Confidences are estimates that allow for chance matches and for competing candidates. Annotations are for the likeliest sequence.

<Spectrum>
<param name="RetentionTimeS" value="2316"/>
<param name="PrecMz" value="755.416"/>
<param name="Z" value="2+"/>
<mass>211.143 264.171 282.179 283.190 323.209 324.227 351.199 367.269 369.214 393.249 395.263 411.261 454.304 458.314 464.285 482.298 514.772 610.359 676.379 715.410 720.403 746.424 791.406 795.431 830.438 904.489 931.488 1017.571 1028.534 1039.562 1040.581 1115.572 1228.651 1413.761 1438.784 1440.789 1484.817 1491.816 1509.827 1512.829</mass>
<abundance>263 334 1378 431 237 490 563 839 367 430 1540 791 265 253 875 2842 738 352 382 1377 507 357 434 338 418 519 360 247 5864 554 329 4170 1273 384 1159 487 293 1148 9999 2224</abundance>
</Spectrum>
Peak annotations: 211.143 internal PL | 264.171 b3-H2O | 282.179 b3 | 324.227 internal PLL | 367.269 a4 | 395.263 b4 | 411.261 internal PLLS | 454.304 a5 | 458.314 y4 | 464.285 b5-H2O | 482.298 b5 | 514.772 y10^2+ | 715.410 y7 | 746.424 prec-H2O^2+ | 795.431 b8 | 830.438 y8 | 931.488 y9 | 1028.534 y10 | 1115.572 y11 | 1228.651 y12 | 1438.784 y14 | 1509.827 prec
Candidate: APLLSPTDGAELGLR [99%]
Modified residues: none
Intensity explained: 78%
Bond coverage: 8 of 14
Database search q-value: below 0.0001
Measured neutral mass: 1508.817 Da
Order taken from the database: P2-L3, G9-E11, L12-R15

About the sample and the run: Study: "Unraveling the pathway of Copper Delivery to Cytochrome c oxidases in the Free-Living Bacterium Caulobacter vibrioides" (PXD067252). Sample organism: Caulobacter vibrioides NA1000. Recorded for this sample: strain: NA1000; material: whole cells. The sample was digested using trypsin. Measurements were performed with timsTOF Pro as the instrument.